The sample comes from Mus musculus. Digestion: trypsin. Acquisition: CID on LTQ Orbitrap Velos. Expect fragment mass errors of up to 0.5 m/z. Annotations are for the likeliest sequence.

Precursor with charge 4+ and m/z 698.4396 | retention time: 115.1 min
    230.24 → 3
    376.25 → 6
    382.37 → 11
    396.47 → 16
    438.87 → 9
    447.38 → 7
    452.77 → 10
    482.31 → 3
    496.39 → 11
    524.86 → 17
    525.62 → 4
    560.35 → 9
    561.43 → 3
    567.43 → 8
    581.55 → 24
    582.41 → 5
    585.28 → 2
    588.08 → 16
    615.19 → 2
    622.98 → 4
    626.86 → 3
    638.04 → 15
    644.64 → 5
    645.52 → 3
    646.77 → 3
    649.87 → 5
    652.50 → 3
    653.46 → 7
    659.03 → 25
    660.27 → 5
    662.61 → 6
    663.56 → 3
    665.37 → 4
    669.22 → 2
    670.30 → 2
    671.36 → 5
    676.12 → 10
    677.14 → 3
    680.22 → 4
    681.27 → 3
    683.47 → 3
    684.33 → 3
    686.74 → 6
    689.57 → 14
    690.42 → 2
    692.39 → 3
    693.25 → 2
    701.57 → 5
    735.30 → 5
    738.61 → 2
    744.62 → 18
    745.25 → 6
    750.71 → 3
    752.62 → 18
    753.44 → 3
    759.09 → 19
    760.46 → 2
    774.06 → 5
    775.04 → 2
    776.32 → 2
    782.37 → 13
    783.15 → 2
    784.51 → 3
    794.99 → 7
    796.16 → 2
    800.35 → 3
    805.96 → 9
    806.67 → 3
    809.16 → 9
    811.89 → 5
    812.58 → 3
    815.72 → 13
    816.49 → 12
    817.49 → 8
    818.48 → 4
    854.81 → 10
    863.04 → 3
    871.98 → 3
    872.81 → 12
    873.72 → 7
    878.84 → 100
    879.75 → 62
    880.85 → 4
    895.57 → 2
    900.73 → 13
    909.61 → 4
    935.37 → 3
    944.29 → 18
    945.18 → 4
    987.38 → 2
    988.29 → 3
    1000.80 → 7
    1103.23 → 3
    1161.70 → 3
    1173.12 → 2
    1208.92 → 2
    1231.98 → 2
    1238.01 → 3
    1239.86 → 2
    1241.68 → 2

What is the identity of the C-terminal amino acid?
K, lysine.

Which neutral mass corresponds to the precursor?
A neutral mass of 2789.729 Da follows from (m/z − 1.00728) × 4.

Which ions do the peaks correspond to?
b12^3 at 659.03, b7^2 at 581.55, y9^2 at 759.09, b10^2 at 752.62, y13^2 at 944.29, b14^3 at 744.62, b6^2 at 524.86, y6^2 at 588.08, b3^2 at 396.47, b8^2 at 638.04, y4 at 689.57, y10^2 at 815.72, b15^3 at 782.37, y12^2 at 900.73, b5^2 at 496.39, b4^2 at 452.77, y3 at 560.35, b11^2 at 809.16, b16^3 at 805.96, y2 at 447.38, y1 at 376.25, y3 13C at 561.43, b7 at 1161.70, y4 13C at 690.42

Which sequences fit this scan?
[TMT6plex]-K[TMT6plex]GFLSGLLDNIK[TMT6plex]QELAK[TMT6plex]
Chance of being right: 99%

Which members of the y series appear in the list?
y1, y2, y3, y4, y6, y9, y10, y12 and y13.

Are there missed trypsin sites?
The peptide has 2, after K1 and K12.